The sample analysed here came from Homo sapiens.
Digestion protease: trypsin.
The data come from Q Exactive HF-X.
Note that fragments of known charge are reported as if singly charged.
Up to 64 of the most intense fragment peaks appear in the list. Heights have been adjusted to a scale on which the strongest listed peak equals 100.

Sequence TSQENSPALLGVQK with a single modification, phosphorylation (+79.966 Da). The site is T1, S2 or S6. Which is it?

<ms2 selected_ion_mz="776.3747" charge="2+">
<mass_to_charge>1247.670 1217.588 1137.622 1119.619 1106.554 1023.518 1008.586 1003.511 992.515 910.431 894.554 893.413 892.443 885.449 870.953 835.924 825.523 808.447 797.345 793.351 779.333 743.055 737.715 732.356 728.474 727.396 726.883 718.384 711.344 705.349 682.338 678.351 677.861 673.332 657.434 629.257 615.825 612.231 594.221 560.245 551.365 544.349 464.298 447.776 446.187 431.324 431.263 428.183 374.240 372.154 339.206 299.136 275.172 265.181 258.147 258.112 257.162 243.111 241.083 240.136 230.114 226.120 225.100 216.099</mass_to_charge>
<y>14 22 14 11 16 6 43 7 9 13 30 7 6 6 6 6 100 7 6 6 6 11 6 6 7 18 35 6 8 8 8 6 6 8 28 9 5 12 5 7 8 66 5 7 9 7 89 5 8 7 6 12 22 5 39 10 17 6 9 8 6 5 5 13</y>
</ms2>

Ion(s) b4 at 446.187, y9 at 992.515 and y10 at 1106.554: match for S6, no match for S2. Supporting ion data: b4 at 446.187, y9 at 992.515 and y10 at 1106.554. Fit: S6, not T1. Position of the modification: S6. Written out: TSQENS(ph)PALLGVQK.

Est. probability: 0.99
Peaks accounted for: 216.10: internal SQ | 257.16: y2-H2O | 258.15: y2-NH3 | 275.17: y2 | 299.14: b3-H2O | 372.15: internal QEN | 374.24: y3 | 428.18: b4-H2O | 431.26: y4 | 446.19: b4 | 447.78: y9-H3PO4++ | 544.35: y5 | 629.26: b6-H3PO4 | 657.43: y6 | 673.33: y12-H2O++ | 682.34: y12++ | 727.40: parent-H3PO4++ | 728.47: y7 | 797.35: b8-H3PO4 | 825.52: y8 | 894.55: y9-H3PO4 | 910.43: b9-H3PO4 | 992.52: y9 | 1008.59: y10-H3PO4 | 1023.52: b10-H3PO4 | 1106.55: y10 | 1137.62: y11-H3PO4 | 1217.59: y11-H2O